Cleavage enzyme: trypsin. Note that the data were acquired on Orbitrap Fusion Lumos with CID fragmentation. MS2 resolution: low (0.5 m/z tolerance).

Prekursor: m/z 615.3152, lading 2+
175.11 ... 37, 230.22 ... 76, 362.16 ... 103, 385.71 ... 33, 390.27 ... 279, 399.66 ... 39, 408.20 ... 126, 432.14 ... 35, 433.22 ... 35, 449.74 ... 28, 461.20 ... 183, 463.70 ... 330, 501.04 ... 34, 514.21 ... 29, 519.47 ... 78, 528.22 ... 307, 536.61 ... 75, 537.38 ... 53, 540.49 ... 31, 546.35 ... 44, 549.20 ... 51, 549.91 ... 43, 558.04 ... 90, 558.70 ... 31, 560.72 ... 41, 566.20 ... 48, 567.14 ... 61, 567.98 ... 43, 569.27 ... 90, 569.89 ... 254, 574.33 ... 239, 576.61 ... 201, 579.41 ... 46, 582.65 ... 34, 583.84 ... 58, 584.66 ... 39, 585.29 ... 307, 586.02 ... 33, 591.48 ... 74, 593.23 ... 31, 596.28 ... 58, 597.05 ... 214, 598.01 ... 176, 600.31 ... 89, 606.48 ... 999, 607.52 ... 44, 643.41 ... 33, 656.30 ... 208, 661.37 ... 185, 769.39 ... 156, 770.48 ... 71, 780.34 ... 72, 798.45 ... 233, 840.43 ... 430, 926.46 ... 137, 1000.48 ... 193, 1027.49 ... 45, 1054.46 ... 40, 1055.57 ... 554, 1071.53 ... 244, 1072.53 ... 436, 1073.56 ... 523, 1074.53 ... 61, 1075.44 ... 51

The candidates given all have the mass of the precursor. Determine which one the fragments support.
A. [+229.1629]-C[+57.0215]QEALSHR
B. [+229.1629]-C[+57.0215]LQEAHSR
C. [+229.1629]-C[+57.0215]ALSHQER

(C)

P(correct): 0.99
Identified fragments:
- 175.11: y1
- 432.14: y3
- 569.27: y4
- 656.30: y5
- 769.39: y6
- 840.43: y7
- 390.27: b1
- 461.20: b2
- 574.33: b3
- 661.37: b4
- 798.45: b5
- 926.46: b6
- 463.70: b6²⁺
- 1055.57: b7
- 528.22: b7²⁺
- 643.41: b4-H2O
- 780.34: b5-H2O
- 362.16: a1
- 433.22: a2
- 546.35: a3
- 1027.49: a7
- 606.48: prec-H2O²⁺